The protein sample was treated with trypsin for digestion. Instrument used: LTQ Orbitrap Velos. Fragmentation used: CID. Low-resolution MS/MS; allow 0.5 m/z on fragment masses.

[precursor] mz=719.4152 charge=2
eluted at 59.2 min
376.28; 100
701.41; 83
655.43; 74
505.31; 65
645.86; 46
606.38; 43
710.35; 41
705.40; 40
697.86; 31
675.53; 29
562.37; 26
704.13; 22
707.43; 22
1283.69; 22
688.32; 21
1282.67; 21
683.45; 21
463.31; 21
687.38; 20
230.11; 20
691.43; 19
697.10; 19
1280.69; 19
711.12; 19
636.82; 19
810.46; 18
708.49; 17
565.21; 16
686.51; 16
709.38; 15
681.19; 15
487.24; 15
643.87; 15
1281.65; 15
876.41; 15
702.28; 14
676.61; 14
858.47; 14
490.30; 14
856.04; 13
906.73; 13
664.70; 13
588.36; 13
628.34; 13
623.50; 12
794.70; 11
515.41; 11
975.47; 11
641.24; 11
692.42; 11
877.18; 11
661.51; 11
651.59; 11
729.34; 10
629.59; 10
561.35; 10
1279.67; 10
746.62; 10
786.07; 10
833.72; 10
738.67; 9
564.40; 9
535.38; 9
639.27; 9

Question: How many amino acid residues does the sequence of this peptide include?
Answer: Length: 8 residues.

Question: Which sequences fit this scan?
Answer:
1) [TMT6plex]-GC[Nethylmaleimide]LTFVSK[TMT6plex]	high, 99%

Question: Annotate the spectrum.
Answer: 376.28 -> y1; 463.31 -> y2; 487.24 -> a2; 515.41 -> b2; 562.37 -> y3; 628.34 -> b3; 691.43 -> y4-H2O; 692.42 -> y4-H2O isotope; 710.35 -> p-H2O²⁺; 729.34 -> b4; 810.46 -> y5; 858.47 -> b5-H2O; 876.41 -> b5; 975.47 -> b6

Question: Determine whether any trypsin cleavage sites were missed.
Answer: Missed cleavages: none.